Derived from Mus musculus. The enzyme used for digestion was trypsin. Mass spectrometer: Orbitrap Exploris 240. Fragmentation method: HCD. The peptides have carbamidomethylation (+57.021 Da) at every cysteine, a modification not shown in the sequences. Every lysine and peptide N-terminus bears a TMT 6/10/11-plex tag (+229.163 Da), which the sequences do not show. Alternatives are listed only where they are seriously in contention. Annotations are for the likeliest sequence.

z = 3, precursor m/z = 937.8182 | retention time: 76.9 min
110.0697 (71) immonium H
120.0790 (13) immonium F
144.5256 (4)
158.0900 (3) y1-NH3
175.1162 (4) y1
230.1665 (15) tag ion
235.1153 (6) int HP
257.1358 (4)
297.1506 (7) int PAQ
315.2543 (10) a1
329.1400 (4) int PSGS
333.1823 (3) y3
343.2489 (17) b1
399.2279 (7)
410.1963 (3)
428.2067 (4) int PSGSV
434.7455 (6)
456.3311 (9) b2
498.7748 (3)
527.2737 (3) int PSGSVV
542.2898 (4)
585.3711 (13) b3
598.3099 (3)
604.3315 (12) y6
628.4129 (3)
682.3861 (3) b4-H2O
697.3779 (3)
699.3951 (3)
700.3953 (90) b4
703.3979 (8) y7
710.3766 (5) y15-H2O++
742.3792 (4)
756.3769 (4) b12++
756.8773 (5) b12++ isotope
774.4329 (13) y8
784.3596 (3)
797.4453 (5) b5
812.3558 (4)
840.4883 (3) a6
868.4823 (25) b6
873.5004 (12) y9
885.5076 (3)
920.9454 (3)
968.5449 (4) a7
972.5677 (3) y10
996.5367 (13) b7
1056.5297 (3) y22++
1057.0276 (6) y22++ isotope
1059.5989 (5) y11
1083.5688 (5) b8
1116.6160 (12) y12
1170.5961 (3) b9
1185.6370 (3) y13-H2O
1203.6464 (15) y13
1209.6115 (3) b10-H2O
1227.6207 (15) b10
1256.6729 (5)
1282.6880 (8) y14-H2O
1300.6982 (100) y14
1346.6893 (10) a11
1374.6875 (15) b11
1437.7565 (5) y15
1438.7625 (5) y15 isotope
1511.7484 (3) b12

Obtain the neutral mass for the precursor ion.
Mass (neutral) 2810.433 Da, computed as (m/z − 1.00728) × 3.

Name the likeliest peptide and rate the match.
IIEDPAQSSGFHPSGSVVAVGTLTGR [0.99]

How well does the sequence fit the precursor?
Compared with the calculated m/z (937.8328), the error amounts to -15.6 ppm.

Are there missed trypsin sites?
Count: 0.

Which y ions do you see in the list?
y1, y3, y6, y7, y8, y9, y10, y11, y12, y13, y14, y15 and y22.

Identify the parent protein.
Echinoderm microtubule-associated protein-like 1 (Eml1, Q05BC3), residues 581 to 606.